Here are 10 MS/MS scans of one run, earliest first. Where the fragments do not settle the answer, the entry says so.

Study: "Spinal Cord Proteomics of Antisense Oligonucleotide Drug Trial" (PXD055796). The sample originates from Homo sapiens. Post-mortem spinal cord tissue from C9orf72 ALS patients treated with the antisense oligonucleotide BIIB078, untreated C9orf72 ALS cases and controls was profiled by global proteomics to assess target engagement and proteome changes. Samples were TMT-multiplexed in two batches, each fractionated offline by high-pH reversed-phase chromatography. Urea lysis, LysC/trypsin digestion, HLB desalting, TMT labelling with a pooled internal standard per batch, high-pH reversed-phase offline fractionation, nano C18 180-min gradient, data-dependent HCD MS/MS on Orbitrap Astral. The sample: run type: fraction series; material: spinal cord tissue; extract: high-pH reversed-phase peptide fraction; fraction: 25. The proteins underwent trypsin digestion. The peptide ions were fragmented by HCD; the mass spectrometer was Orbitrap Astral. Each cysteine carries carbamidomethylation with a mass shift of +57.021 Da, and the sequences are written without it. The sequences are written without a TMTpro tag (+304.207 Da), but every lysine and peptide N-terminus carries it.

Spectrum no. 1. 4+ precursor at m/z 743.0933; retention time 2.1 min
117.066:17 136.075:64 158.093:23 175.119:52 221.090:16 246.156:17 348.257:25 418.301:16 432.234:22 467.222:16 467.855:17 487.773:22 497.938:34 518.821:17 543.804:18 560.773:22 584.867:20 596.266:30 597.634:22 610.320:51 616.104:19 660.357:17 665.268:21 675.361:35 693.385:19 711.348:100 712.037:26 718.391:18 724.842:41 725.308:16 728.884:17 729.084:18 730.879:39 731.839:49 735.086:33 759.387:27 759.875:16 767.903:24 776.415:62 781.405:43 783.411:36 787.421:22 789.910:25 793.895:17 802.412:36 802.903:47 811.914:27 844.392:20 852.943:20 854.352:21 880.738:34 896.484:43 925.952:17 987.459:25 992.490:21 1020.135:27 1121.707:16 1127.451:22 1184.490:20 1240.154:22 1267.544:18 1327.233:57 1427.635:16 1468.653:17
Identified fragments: imm. Y (136.075); y1-NH3 (158.093); y1 (175.119); a1 (348.257); y3 (467.222); y4 (596.266); y11-H2O^2+ (665.268); y5 (725.308); b10-NH3^2+ (730.879); b11-NH3^2+ (759.387); b11^2+ (767.903); b12-H2O^2+ (802.412); b12-NH3^2+ (802.903); y6 (854.352); y9 (1127.451)
Call: APSRPYQ(deam)DTRGSYGSDAEEEEYR with an M+1 precursor
Chance of being right: 75%
Other contenders: APSRPYQDTRGSYGSDAEEEEYR with an M+2 precursor 15%
Precursor neutral mass: 2968.344 Da (M+1 peak)

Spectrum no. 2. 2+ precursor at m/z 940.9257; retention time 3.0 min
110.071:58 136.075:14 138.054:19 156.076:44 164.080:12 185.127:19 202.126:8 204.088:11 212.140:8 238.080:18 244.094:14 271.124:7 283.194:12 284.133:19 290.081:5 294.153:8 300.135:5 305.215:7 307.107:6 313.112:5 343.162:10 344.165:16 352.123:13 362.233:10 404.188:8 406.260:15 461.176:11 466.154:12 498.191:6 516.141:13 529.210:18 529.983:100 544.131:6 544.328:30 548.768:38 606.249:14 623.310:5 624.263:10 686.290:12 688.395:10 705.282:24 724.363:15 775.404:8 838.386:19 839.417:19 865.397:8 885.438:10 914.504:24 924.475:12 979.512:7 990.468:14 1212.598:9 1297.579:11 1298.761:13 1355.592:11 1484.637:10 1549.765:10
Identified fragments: imm. H (110.071); y1 (156.076); y3 (284.133); whole tag (305.215); DIN internal (343.162); b1 (406.260); b3 (623.310); y6 (686.290); b4 (724.363); b9 (1355.592); b10 (1484.637)
Call: TGCTDINECEIGAH
Chance of being right: 99%
Other contenders: none
PTMs: only the fixed ones; Chemical formula: C69[13C]7H122N20[15N]2O29S2; Calculated mass: 1879.8365 Da; Precursor neutral mass: 1879.837 Da

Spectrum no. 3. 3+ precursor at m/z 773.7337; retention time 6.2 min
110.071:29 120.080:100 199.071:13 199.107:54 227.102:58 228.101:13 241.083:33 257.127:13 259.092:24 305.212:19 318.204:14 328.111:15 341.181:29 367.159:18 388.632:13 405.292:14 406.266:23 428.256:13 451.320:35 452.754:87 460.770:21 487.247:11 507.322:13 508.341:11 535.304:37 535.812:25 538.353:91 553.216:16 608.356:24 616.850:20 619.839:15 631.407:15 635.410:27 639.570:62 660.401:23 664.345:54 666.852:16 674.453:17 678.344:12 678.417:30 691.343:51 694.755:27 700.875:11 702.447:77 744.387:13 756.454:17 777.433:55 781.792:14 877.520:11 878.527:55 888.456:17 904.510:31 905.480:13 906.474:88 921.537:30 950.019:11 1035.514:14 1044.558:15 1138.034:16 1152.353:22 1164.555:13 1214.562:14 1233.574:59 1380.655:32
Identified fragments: imm. F (120.080); whole tag (305.212); b1 (406.266); y1 (451.320); y5^2+ (460.770); b2 (535.304); y2 (538.353); b3 (664.345); b4 (777.433); b5-H2O (888.456); b5 (906.474); b6 (1035.514); b7 (1164.555); b8-H2O (1233.574); b9-H2O (1380.655)
Call: TEELEEESFPERSK with an M+1 precursor
Chance of being right: 90%
Other contenders: none
PTMs: only the fixed ones; Chemical formula: C88[13C]14H162N20[15N]4O36; Calculated mass: 2317.1935 Da; Precursor neutral mass: 2318.179 Da (M+1 peak)

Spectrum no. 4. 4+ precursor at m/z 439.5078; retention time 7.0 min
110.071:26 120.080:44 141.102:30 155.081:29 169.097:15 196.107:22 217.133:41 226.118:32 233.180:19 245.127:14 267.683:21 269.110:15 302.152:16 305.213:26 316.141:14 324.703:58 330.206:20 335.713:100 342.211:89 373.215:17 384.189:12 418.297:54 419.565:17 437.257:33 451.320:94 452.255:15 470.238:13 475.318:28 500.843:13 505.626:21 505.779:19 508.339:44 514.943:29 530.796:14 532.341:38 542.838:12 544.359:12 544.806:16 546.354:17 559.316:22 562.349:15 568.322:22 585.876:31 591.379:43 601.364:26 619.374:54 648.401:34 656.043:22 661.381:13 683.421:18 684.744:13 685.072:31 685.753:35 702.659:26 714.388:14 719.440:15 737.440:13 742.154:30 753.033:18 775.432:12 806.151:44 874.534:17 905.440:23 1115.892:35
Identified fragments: imm. F (120.080); GPA internal (226.118); whole tag (305.213); y4-H2O^2+ (324.703); PAGTG internal (384.189); b1 (418.297); y7-H2O^2+ (437.257); y1 (451.320); PFGPA internal (470.238); b2 (475.318); y2 (508.339); b3 (532.341); y9-H2O^2+ (559.316); y9^2+ (568.322); y3-H2O (591.379); b4-H2O (601.364); b4 (619.374); y4-H2O (648.401); y5-H2O (719.440); y5 (737.440)
Call: LGGSPFGPAGTGK with an M+1 precursor
Chance of being right: 99%
Other contenders: none
PTMs: only the fixed ones; Chemical formula: C67[13C]14H130N16[15N]4O22; Calculated mass: 1753.0020 Da; Precursor neutral mass: 1754.002 Da (M+1 peak)

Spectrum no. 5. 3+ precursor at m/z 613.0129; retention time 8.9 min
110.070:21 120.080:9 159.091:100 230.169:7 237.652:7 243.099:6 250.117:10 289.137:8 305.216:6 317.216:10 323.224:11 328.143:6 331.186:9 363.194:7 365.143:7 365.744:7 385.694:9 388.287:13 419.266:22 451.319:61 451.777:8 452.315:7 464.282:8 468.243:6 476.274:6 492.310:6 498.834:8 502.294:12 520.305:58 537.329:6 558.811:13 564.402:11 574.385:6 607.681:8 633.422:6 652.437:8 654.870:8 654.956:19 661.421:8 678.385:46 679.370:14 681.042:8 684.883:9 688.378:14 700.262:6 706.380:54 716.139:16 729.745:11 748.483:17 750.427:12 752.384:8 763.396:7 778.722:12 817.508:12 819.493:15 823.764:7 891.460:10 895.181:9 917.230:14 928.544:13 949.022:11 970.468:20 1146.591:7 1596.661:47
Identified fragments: imm. W (159.091); whole tag (305.216); y3-H2O^2+ (317.216); y4-H2O^2+ (365.744); y1 (451.319); y6-H2O^2+ (464.282); a2 (492.310); b2-H2O (502.294); b2 (520.305); y2 (564.402); y3-H2O (633.422); a3 (678.385); b3-H2O (688.378); b3 (706.380); y4 (748.483); y5 (817.508); y6-NH3 (928.544)
Call: NTWWQS(-h2o)PSIK
Chance of being right: 55%
Other contenders: NTWWQSPS(-h2o)IK 35%
Precursor neutral mass: 1836.017 Da

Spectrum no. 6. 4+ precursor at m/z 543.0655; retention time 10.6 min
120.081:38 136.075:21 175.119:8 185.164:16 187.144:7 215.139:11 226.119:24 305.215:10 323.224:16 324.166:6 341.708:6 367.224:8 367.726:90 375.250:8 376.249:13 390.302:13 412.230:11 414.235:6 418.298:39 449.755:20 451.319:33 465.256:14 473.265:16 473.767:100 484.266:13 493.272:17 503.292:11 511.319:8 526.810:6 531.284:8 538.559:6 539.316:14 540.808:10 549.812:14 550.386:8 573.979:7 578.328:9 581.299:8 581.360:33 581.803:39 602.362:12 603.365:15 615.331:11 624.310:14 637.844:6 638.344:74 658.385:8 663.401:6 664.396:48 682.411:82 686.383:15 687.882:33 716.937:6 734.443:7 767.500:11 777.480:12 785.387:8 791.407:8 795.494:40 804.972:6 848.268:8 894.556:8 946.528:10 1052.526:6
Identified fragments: imm. F (120.081); whole tag (305.215); a1 (390.302); b5^2+ (414.235); b1 (418.298); b6^2+ (449.755); y1 (451.319); b7-H2O^2+ (484.266); b7^2+ (493.272); y6-H2O^2+ (526.810); prec-NH3^4+ (538.559); b8-H2O^2+ (540.808); b8^2+ (549.812); y2 (550.386); b9^2+ (615.331)
Call: LGHTNASIMLFEVK with an M+1 precursor
Chance of being right: 99%
Other contenders: none
PTMs: only the fixed ones; Chemical formula: C86[13C]14H164N20[15N]4O26S; Calculated mass: 2167.2320 Da; Precursor neutral mass: 2168.233 Da (M+1 peak)

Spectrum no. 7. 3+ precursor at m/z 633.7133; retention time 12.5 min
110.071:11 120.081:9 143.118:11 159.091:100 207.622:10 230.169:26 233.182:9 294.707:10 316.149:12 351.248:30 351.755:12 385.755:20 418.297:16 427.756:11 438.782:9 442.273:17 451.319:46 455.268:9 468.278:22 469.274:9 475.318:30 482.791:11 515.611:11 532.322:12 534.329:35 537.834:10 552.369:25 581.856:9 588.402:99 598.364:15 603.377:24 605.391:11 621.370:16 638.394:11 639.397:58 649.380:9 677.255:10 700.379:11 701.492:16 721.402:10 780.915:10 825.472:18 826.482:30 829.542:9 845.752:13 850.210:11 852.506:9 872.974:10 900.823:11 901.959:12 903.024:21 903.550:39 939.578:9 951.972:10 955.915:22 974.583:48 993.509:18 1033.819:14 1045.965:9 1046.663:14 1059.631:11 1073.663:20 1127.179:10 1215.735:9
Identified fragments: imm. W (159.091); LSD internal (316.149); y1 (451.319); b2 (475.318); y2 (552.369); b3 (588.402); y3 (639.397); b4 (701.492); y4 (825.472); y4 isotope (826.482); b6 (903.550); b7 (974.583); b8 (1073.663)
Call: GLILSDAVWSTK with an M+1 precursor
Chance of being right: 98%
Other contenders: none
PTMs: only the fixed ones; Chemical formula: C75[13C]14H146N16[15N]4O24; Calculated mass: 1897.1170 Da; Precursor neutral mass: 1898.118 Da (M+1 peak)

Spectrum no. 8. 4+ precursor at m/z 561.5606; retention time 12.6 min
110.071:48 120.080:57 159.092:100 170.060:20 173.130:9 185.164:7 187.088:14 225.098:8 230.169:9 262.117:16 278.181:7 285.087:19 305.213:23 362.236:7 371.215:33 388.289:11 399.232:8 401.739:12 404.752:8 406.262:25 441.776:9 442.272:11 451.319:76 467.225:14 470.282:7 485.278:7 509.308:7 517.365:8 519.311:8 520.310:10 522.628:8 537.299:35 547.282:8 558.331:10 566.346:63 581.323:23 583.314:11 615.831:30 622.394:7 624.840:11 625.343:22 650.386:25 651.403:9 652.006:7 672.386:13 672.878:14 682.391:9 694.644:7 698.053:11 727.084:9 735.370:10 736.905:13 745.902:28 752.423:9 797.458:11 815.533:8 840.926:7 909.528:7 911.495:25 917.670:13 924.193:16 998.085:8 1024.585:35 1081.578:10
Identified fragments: imm. H (110.071); imm. F (120.080); imm. W (159.092); HS internal (225.098); FN internal (262.117); whole tag (305.213); b1 (406.262); y1 (451.319); HSLE internal (467.225); a2 (509.308); b2 (537.299); y2 (566.346); b7^2+ (581.323); b8-H2O^2+ (615.831); a3 (622.394); b8^2+ (624.840); b8^2+ isotope (625.343); b3 (650.386); b10-H2O^2+ (736.905); b10^2+ (745.902); y3 (752.423); b4 (797.458); b5 (911.495); b6 (1024.585); y6 (1081.578)
Call: TMLFNIHSLEWDK with an M+1 precursor
Chance of being right: 99%
Other contenders: none
PTMs: only the fixed ones; Chemical formula: C91[13C]14H162N20[15N]4O27S; Calculated mass: 2241.2113 Da; Precursor neutral mass: 2242.213 Da (M+1 peak)

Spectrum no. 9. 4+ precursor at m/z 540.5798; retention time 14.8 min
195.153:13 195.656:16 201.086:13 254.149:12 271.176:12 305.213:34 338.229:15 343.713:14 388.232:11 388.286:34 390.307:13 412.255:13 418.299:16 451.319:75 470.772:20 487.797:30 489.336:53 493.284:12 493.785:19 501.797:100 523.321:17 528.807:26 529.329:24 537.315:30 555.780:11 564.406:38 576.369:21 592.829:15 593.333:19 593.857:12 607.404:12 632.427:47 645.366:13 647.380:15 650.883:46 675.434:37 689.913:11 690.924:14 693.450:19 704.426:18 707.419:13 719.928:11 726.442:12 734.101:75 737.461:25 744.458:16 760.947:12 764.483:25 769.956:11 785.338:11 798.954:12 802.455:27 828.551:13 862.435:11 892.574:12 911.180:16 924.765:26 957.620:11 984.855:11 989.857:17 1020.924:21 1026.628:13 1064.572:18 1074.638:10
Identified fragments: nothing assigned
Call: no peptide assigned
Precursor neutral mass: 2158.290 Da

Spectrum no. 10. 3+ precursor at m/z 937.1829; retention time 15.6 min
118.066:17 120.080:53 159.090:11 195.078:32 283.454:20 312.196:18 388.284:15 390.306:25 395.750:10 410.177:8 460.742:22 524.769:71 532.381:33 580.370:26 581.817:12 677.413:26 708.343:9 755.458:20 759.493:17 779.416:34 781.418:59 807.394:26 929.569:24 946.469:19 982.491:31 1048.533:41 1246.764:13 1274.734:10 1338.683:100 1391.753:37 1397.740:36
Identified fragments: imm. W (159.090); y4^2+ (395.750); y2 (580.370); y3 (677.413); b3 (708.343); b4 (807.394); b6 (1048.533); b8 (1274.734)
Call: QCDVLQLLWTSCPILPEK with an M+1 precursor
Chance of being right: 80%
Other contenders: anything else 20%
Precursor neutral mass: 2808.527 Da (M+1 peak)